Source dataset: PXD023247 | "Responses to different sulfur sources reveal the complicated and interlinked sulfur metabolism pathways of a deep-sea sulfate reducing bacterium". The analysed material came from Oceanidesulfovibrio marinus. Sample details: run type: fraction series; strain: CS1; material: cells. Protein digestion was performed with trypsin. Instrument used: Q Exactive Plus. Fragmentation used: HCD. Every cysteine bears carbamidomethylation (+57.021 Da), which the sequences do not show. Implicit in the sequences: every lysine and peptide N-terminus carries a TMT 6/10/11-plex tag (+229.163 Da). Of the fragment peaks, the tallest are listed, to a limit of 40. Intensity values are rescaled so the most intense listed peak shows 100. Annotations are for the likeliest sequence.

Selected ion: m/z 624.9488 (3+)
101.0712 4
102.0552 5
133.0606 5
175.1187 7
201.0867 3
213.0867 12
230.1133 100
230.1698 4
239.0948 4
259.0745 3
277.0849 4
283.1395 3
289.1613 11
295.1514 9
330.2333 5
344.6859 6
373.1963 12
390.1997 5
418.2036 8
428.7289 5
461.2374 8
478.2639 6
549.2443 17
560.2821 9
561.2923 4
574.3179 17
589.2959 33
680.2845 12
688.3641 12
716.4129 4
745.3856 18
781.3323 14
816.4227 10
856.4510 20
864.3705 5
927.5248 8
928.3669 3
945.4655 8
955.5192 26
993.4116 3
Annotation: 101.0712 is immonium Q, 102.0552 is immonium E, 175.1187 is y1, 230.1698 is tag ion, 289.1613 is y2, 390.1997 is b1, 418.2036 is y3, 461.2374 is b2, 549.2443 is y4, 589.2959 is b3, 680.2845 is y5, 688.3641 is b4, 745.3856 is b5, 781.3323 is y6, 816.4227 is b6, 864.3705 is y7-CH4SO, 928.3669 is y7, 945.4655 is b7, 993.4116 is y8-CH4SO
Assignment: CAQVGAEM(+15.99)TMMENR (firm)
Modifications: oxidation on M8
Error: +2.4 ppm
Cleavages seen: 13 of 13
From protein: Adenylyl-sulfate reductase subunit alpha (DQK91_00230, A0A6P1ZPA3)
Protein positions: 264-277
Protein's organism: Oceanidesulfovibrio marinus
Precursor neutral mass: 1871.825 Da
Specificity: one end was not made by the enzyme
Order not shown by the fragments: none